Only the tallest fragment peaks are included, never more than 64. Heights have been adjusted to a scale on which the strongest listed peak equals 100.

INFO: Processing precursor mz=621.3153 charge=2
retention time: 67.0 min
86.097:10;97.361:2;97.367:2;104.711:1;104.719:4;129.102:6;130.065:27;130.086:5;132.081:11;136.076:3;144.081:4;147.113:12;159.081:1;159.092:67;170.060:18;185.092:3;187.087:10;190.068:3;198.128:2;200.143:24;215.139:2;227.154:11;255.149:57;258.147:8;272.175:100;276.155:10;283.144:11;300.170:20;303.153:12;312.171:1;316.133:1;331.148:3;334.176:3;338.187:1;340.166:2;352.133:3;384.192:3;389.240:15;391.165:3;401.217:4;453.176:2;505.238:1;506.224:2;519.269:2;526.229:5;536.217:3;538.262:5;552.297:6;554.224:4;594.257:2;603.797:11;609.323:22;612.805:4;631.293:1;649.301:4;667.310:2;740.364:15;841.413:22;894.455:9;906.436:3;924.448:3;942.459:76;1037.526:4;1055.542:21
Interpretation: WLTTMGYLEK
ID confidence: confident
PTMs: none
Formula: C58H88N12O16S
Theoretical neutral mass: 1240.6162 Da
Error: -0.1 ppm
Intensity explained: 62%
Cleavages seen: 9 of 9
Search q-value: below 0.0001
Taxon: Paracoccus denitrificans
Measured neutral mass: 1240.616 Da
Residues the ladder does not order: none
Marked peaks:
| m/z | ion |
|---|---|
| 147.113 | y1 |
| 276.155 | y2 |
| 389.240 | y3 |
| 552.297 | y4 |
| 609.323 | y5 |
| 740.364 | y6 |
| 841.413 | y7 |
| 942.459 | y8 |
| 1055.542 | y9 |
| 300.170 | b2 |
| 401.217 | b3 |
| 129.102 | y1-H2O |
| 130.086 | y1-NH3 |
| 258.147 | y2-H2O |
| 924.448 | y8-H2O |
| 1037.526 | y9-H2O |
| 519.269 | y9-H2O^2 |
| 272.175 | a2 |
| 612.805 | precursor-NH3^2 |
| 215.139 | internal-LT |
| 334.176 | internal-GYL |
| 352.133 | internal-MGY |
| 391.165 | internal-TTMG |
| 453.176 | internal-TMGY |
| 86.097 | Imm-L/I |
| 136.076 | Imm-Y |
| 159.092 | Imm-W |

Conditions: The material is from Paracoccus denitrificans SD1. Sample conditions: material: cells. The proteins had been digested by trypsin. Tandem mass spectra were obtained on Orbitrap Exploris 480 by means of HCD fragmentation.